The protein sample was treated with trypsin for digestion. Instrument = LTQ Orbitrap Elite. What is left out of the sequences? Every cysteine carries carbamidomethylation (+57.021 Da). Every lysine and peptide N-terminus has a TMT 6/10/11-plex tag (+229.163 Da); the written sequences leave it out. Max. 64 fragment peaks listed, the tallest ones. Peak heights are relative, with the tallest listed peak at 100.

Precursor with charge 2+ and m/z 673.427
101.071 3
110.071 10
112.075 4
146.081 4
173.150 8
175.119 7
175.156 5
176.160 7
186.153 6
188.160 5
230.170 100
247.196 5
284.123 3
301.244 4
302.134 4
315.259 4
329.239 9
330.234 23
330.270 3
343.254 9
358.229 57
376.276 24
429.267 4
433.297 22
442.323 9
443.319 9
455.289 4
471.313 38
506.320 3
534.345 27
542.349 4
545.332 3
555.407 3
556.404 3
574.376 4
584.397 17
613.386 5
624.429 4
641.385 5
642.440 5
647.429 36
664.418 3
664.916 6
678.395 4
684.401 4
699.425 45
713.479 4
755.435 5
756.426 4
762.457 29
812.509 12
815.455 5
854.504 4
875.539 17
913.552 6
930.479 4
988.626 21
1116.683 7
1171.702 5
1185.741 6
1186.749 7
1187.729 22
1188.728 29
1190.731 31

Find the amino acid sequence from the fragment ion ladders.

The neutral mass is 1344.839 Da for the 2+ precursor at m/z 673.427.

y ladder as read from the C-terminus, with water plus a proton (19.018) as the base:
y1 376.276: +357.258 = K(+229.16)
y2 433.297: +57.021 = G
y3 534.345: +101.048 = T
y4 647.429: +113.084 = L/I
y5 762.457: +115.028 = D
y6 875.539: +113.082 = L/I
y7 988.626: +113.087 = L/I
From the last y ion to the intact peptide (MH+): 357.22 = Q with the terminal +229.16

With a proton (1.007) as the starting point, the b ladder from the N-terminus reads:
b1 358.229: +357.222 = Q with the terminal +229.16
b2 471.313: +113.084 = L/I
b3 584.397: +113.084 = L/I
b4 699.425: +115.028 = D
b5 812.509: +113.084 = L/I
b6 913.552: +101.043 = T
End of the b ladder to MH+ - H2O: 414.28 = a gap consistent with G + K(+229.16)

With a calculated mass of 1344.838 Da, QLIDITGK is the matched peptide. Telling L from I takes more than these masses.

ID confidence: 0.99
Annotation:
mz,ion
101.07,immonium Q
230.17,whole tag
330.23,a1
358.23,b1
376.28,y1
429.27,y6-H2O++
433.30,y2
443.32,a2
455.29,internal LIDI
471.31,b2
534.35,y3
556.40,a3
584.40,b3
647.43,y4
664.42,parent-H2O++
664.92,parent-NH3++
699.43,b4
762.46,y5
812.51,b5
875.54,y6
913.55,b6
988.63,y7